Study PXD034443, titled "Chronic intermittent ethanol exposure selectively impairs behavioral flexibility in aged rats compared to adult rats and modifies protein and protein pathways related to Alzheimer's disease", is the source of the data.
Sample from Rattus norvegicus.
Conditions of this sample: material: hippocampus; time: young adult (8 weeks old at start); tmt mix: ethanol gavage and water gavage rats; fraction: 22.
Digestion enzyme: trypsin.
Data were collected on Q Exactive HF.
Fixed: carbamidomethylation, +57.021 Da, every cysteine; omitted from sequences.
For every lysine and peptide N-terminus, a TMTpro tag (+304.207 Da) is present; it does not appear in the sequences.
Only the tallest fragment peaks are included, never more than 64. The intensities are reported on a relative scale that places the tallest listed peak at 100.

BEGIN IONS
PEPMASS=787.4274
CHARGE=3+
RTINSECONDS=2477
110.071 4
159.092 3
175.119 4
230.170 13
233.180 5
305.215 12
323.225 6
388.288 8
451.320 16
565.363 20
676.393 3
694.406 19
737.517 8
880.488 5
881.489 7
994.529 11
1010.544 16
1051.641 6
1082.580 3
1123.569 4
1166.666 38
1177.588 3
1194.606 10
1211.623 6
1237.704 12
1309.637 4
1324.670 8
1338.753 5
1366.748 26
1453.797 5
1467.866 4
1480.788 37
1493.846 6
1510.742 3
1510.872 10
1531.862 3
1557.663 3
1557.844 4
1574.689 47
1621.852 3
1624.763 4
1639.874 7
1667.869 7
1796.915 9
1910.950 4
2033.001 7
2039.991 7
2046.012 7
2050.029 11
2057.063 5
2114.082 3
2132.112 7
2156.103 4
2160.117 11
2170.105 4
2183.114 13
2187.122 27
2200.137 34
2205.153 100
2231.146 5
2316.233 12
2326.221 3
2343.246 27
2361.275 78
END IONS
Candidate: KANEDAENWENK
Certainty: 99%
Chemical formula: C84[13C]21H165N21[15N]6O33; Theoretical neutral mass: 2359.2590 Da; Precursor mass error: +0.6 ppm; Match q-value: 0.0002; Source protein: Testis-specific gene 10 protein (Tsga10, Q9Z220); Protein's organism: Rattus norvegicus; Observed mass: 2359.260 Da; Stretches of unproven order: A2-E4
What each peak is:
| m/z | ion |
|---|---|
| 159.092 | imm W |
| 305.215 | cleaved tag |
| 451.320 | y1 |
| 565.363 | y2 |
| 676.393 | y3-H2O |
| 694.406 | y3 |
| 737.517 | b1 |
| 880.488 | y4 |
| 994.529 | y5 |
| 1051.641 | b4 |
| 1123.569 | y6 |
| 1166.666 | b5 |
| 1177.588 | y7-NH3 |
| 1194.606 | y7 |
| 1237.704 | b6 |
| 1309.637 | y8 |
| 1338.753 | a7 |
| 1366.748 | b7 |
| 1480.788 | b8 |